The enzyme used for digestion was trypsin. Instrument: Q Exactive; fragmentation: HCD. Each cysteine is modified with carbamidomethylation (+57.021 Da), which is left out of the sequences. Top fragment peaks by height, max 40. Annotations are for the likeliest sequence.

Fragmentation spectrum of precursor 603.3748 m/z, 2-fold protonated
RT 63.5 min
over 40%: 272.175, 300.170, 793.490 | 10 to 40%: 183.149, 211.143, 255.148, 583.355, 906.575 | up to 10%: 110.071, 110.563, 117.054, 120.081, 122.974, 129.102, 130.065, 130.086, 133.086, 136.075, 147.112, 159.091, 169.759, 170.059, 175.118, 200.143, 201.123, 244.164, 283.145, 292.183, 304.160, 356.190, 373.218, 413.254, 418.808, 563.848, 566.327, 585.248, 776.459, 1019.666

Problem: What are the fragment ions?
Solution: 175.118 -> y1, 373.218 -> y3, 583.355 -> y5, 292.183 -> y5(2+), 793.490 -> y7, 906.575 -> y8, 1019.666 -> y9, 300.170 -> b2, 413.254 -> b3, 356.190 -> y3-NH3, 566.327 -> y5-NH3, 776.459 -> y7-NH3, 272.175 -> a2, 183.149 -> internal IP-CO, 211.143 -> internal IP, 159.091 -> immonium W

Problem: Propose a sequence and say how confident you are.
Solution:
1. WLIPIPLPTR (prob. 0.99)

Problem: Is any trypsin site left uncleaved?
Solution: There are none.

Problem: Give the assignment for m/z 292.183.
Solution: At m/z 292.183 the ion is y5(2+), which denotes the last 5 residues (PLPTR), charge 2+.